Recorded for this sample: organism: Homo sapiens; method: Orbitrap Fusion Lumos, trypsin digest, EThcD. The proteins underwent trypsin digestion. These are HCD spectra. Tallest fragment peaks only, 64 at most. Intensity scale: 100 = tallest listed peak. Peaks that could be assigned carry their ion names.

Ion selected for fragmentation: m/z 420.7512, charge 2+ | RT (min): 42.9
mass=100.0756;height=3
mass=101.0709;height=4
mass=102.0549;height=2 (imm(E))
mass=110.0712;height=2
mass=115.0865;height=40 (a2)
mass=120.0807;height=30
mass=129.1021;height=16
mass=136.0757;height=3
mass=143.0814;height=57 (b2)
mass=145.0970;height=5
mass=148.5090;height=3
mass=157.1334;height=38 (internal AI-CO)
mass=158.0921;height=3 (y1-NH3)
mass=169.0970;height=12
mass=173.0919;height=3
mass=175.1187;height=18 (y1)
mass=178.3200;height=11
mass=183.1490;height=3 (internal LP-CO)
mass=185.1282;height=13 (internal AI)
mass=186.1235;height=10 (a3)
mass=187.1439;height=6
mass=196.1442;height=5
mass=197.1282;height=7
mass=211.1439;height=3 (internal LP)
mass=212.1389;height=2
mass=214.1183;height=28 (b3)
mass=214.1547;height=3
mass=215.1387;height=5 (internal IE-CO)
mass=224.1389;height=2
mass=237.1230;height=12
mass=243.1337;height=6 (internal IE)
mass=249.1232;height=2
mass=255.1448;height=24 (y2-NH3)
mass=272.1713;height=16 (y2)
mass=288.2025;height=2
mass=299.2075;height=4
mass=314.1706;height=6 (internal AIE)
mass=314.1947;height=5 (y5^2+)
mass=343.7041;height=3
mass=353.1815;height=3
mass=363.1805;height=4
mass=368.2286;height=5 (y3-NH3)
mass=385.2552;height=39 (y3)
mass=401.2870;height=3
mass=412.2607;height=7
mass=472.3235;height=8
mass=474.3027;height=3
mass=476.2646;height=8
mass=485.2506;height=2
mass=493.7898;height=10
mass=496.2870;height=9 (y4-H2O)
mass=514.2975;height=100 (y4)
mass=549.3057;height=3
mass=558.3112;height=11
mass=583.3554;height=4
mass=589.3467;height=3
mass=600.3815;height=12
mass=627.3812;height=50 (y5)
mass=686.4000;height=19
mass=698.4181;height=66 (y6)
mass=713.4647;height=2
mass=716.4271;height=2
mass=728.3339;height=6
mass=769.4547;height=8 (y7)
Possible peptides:
  AAAIELPR: 99%
Calculated mass: 839.4865 Da
Mass error: +1.6 ppm
Matched intensity: 69%
Cleavages seen: 7 of 7
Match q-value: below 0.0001
Likely interfering peptide: ATTLGKPIIMGR (3+), giving b2 173.0919; y3 363.1805; y4 476.2646; y5 589.3467; y6 686.4000